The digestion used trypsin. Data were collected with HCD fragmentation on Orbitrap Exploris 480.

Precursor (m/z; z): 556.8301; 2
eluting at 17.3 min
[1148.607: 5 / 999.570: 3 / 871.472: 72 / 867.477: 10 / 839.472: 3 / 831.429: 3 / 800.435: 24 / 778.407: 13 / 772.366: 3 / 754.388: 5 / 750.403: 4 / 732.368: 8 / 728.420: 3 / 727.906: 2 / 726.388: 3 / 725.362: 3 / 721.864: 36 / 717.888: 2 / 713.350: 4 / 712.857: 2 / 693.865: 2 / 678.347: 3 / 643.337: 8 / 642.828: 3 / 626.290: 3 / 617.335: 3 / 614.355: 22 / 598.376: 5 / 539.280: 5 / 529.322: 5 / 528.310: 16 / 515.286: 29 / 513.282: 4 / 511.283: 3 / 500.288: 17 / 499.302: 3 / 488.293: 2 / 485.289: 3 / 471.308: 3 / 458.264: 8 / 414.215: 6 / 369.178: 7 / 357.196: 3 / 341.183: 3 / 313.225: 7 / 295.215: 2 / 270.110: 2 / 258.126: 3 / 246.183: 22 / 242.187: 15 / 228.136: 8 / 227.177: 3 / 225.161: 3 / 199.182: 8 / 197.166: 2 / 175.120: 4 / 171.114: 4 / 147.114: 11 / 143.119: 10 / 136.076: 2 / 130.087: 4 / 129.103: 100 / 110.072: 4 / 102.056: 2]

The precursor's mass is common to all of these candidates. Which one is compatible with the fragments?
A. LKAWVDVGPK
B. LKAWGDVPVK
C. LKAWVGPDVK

C; LKAWVGPDVK. Number of matched b and y ions: 12 for A, 11 for B and 14 for C.

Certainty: confident, 99%
Fragment assignments:
147.114,y1
246.183,y2
458.264,y4
515.286,y5
614.355,y6
800.435,y7
871.472,y8
999.570,y9
500.288,y9²⁺
242.187,b2
313.225,b3
499.302,b4
598.376,b5
867.477,b8
129.103,y1-H2O
130.087,y1-NH3
225.161,b2-NH3
295.215,b3-H2O
471.308,a4
258.126,int AW
270.110,int GPD
357.196,int AWV
369.178,int VGPD
414.215,int AWVG
485.289,int KAWV